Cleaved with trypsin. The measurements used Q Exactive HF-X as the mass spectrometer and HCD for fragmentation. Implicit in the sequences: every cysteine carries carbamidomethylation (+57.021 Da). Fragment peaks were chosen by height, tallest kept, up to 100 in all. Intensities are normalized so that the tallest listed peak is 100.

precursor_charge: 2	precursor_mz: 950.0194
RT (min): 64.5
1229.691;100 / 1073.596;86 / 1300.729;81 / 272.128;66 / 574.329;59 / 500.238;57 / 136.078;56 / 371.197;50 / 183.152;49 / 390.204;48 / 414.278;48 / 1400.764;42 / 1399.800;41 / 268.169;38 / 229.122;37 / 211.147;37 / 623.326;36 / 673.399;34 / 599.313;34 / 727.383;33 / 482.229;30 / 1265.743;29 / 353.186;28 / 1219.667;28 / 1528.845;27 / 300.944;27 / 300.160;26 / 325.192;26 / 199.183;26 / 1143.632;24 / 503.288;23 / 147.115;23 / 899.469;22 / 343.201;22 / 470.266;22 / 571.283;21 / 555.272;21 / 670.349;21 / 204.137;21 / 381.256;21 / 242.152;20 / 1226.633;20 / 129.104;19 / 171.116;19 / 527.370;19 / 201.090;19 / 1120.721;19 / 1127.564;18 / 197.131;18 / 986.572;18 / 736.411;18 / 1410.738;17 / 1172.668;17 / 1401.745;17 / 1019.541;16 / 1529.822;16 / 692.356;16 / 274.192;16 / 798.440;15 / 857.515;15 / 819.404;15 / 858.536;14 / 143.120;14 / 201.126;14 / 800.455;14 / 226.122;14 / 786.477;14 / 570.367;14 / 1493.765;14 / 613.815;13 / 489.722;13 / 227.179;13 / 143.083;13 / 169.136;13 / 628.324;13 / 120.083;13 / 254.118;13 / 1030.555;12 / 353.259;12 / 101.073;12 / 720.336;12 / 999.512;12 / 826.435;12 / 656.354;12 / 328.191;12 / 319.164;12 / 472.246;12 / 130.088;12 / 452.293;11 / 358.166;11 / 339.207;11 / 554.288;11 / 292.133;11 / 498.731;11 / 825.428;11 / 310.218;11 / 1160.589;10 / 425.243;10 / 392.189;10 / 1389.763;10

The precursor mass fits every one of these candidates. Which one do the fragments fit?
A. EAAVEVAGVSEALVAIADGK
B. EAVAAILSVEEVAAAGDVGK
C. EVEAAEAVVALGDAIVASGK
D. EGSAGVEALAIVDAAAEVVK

The answer is EAAVEVAGVSEALVAIADGK, option A. In terms of matched b and y ions, the counts are 23 for A, 6 for B, 6 for C and 1 for D.

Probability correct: 0.99
Ions assigned: y13 1229.691; y11 1073.596; y14 1300.729; b3 272.128; y6 574.329; b5 500.238; b4 371.197; y4 390.204; y15 1399.800; int. VE 229.122; y7 673.399; b6 599.313; b5-H2O 482.229; b4-H2O 353.186; y16 1528.845; int. AVE 300.160; y5 503.288; y1 147.115; a4 343.201; b7 670.349; y2 204.137; int. AAV 242.152; b13 1226.633; y1-H2O 129.104; int. AV 171.116; b2 201.090; y10 986.572; y12 1172.668; y9 857.515; int. AV-CO 143.120; int. VE-CO 201.126; y8 786.477; int. AA 143.083; b3-H2O 254.118; b9 826.435; int. VEV 328.191; y3 319.164; a5 472.246; y1-NH3 130.088